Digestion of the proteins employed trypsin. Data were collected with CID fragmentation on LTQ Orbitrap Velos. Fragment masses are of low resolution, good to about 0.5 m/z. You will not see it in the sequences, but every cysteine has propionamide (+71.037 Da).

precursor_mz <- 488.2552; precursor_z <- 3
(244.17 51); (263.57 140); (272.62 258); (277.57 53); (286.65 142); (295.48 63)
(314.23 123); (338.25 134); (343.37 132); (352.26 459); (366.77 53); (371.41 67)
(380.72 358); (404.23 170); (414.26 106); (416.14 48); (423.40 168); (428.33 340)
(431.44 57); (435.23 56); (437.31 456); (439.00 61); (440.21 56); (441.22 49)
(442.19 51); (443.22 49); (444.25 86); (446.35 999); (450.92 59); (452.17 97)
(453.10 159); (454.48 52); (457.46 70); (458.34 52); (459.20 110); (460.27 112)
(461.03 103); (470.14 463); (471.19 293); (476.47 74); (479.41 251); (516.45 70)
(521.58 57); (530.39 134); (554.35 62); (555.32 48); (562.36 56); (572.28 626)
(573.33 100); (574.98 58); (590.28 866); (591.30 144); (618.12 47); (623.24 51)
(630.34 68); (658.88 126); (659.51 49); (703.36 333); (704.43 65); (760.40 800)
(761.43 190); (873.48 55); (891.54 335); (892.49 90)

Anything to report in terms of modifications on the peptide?
No, nothing to report.

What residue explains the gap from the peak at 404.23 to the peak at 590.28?
Subtraction gives 186.05, which matches the residue mass of tryptophan (W) (186.08).

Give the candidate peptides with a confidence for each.
DKQSIMGLWWAK
Certainty: 0.99

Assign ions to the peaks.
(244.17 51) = b2+; (263.57 140) = none; (272.62 258) = none; (277.57 53) = none; (286.65 142) = b5++; (295.48 63) = none
(314.23 123) = none; (338.25 134) = none; (343.37 132) = none; (352.26 459) = b6++; (366.77 53) = none; (371.41 67) = none
(380.72 358) = y6++ or b7++; (404.23 170) = y3+; (414.26 106) = none; (416.14 48) = none; (423.40 168) = none; (428.33 340) = b8-H2O++
(431.44 57) = none; (435.23 56) = none; (437.31 456) = b8++; (439.00 61) = none; (440.21 56) = none; (441.22 49) = none
(442.19 51) = b4-NH3+; (443.22 49) = none; (444.25 86) = none; (446.35 999) = y7++; (450.92 59) = none; (452.17 97) = none
(453.10 159) = none; (454.48 52) = none; (457.46 70) = none; (458.34 52) = none; (459.20 110) = b4+; (460.27 112) = none
(461.03 103) = none; (470.14 463) = none; (471.19 293) = none; (476.47 74) = none; (479.41 251) = none; (516.45 70) = none
(521.58 57) = none; (530.39 134) = b9++; (554.35 62) = b5-H2O+; (555.32 48) = none; (562.36 56) = none; (572.28 626) = b5+
(573.33 100) = b5+ isotope; (574.98 58) = none; (590.28 866) = y4+; (591.30 144) = y4+ isotope; (618.12 47) = none; (623.24 51) = b10++
(630.34 68) = none; (658.88 126) = b11++; (659.51 49) = none; (703.36 333) = y5+ or b6+; (704.43 65) = none; (760.40 800) = y6+ or b7+
(761.43 190) = none; (873.48 55) = b8+; (891.54 335) = y7+; (892.49 90) = y7+ isotope

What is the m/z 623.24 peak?
Ion b10++ is the peak at m/z 623.24: the first 10 residues (DKQSIMGLWW), charge 2+.